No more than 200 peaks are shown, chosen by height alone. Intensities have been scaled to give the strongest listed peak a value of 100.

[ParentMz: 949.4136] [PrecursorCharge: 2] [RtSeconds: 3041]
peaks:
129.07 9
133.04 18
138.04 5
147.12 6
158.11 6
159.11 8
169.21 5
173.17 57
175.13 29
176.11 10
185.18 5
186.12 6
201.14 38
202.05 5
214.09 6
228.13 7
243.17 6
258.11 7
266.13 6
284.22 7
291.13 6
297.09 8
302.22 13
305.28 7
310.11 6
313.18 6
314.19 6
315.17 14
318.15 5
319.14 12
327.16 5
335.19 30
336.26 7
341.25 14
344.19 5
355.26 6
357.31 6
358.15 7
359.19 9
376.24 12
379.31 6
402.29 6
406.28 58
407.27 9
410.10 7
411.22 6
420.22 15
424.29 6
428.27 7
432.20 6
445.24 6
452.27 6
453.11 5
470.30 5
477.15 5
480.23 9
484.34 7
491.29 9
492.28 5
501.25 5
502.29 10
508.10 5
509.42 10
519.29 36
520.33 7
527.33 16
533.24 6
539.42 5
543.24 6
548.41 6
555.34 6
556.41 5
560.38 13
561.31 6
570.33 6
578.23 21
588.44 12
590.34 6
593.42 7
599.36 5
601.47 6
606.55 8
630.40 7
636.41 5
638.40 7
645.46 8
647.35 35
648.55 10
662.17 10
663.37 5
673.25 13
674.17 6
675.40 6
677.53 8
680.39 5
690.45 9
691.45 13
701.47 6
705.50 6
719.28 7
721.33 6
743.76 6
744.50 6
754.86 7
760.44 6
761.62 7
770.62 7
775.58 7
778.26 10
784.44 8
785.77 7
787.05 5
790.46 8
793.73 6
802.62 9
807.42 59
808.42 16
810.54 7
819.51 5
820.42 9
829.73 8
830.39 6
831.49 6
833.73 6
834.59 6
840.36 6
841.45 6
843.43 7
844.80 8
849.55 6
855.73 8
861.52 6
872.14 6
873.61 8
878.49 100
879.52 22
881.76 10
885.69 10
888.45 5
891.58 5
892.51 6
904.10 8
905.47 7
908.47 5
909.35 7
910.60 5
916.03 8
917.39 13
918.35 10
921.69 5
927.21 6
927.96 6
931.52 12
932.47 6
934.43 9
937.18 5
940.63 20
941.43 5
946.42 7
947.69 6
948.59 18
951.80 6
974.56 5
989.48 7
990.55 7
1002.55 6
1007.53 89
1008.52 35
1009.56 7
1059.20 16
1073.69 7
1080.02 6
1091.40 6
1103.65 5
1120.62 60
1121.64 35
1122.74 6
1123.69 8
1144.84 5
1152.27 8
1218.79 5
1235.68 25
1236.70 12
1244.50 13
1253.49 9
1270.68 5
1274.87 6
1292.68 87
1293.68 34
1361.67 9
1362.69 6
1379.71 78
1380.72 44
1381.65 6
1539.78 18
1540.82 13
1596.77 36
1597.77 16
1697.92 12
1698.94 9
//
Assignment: SITGC[+57.0215]SGDLEAC[+57.0215]QLAC[+57.0215]R [secure, 99%]
Molecular formula: C73H124N24O29S3
Monoisotopic mass: 1896.8128 Da
Backbone bonds with an ion: 14 of 16
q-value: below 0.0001
Source protein: Uncharacterized protein (TGME49_223780, S8GEN9)
Protein positions: 1632-1648
Protein's organism: Toxoplasma gondii
Order not fixed by the main ion series: S1-I2, Q13-L14
Annotated peaks:
878.49	y7
1007.53	y8
1292.68	y11
1379.71	y12
1120.62	y9
807.42	y6
406.28	y3
173.17	a2
1380.72	y12 M+1
201.14	b2
1596.77	y14
519.29	b5 or y4
1121.64	y9 M+1
647.35	y5
1008.52	y8 M+1
1293.68	y11 M+1
335.19	y2
175.13	y1
1235.68	y10
879.52	y7 M+1
940.63	p-H2O^2
1539.78	y13
1597.77	y14 M+1
808.42	y6 M+1
341.25	b4-H2O
302.22	b3
1540.82	y13 M+1
1697.92	y15
588.44	b6-H2O
1236.70	y10 M+1
502.29	y4-NH3 or b5-NH3
648.55	y5 M+1
778.26	b8
1698.94	y15 M+1
359.19	b4
1361.67	b13-H2O or y12-H2O
491.29	a5
407.27	y3 M+1
690.45	y12^2
645.46	b7-H2O
989.48	y8-H2O
630.40	y5-NH3
284.22	b3-H2O
1002.55	b10-H2O
760.44	b8-H2O
891.58	b9
663.37	b7

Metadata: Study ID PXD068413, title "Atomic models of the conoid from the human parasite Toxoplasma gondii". Species of origin: Toxoplasma gondii. Proteins were digested with trypsin. Instrument used: Orbitrap Eclipse. MS2 resolution: low (0.5 m/z tolerance).